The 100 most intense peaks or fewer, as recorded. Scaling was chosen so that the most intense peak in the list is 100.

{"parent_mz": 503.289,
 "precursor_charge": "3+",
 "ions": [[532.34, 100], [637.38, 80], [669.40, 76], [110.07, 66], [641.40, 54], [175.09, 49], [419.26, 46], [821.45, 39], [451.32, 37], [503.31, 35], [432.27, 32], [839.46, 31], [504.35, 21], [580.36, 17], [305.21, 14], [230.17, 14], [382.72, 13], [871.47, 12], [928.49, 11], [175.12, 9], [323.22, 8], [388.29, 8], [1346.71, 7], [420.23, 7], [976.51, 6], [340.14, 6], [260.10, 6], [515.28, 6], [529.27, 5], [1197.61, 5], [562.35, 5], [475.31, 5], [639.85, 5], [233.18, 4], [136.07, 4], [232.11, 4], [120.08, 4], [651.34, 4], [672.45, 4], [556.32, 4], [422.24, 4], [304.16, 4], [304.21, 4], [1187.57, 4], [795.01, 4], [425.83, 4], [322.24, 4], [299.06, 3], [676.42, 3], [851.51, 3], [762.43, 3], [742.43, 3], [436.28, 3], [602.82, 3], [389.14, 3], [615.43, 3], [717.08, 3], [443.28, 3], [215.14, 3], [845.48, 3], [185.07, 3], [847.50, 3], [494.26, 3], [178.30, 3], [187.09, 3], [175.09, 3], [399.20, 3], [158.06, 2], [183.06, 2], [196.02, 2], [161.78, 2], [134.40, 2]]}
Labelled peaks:
451.32 → y1
580.36 → y2
637.38 → y3
839.46 → y4
420.23 → y4 2+
976.51 → y5
419.26 → b1
532.34 → b2
669.40 → b3
871.47 → b4
928.49 → b5
529.27 → b6 2+
562.35 → y2-H2O
821.45 → y4-H2O
641.40 → a3
232.11 → internal W[+15.9949]G-CO
260.10 → internal W[+15.9949]G
340.14 → internal HW[+15.9949]
389.14 → internal W[+15.9949]GE
110.07 → immonium H
305.21 → cleaved tag
Putative peptide: [+304.2071]-NLHW[+15.9949]GEK[+304.2071]
Chance of being right: 0.90
Could also be: none
PTMs: a TMTpro tag on the N-terminus, oxidation on W4 and a TMTpro tag on K7
Elemental formula: C56[13C]14H108N14[15N]4O18
Calculated mass: 1506.8440 Da
Explained intensity: 65%
Bonds covered: 6 of 6
From protein: Mitochondrial outer membrane protein SLC25A46 (Slc25a46, Q9CQS4)
Precursor neutral mass: 1506.845 Da

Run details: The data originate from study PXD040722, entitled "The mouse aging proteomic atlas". Organism(s): Mus musculus. Sample conditions: strain: C57BL/6J; genotype: wild type; mixed in run: ages 6, 15, 24 and 30 months. For digestion, trypsin was used. Recorded on Orbitrap Fusion Lumos.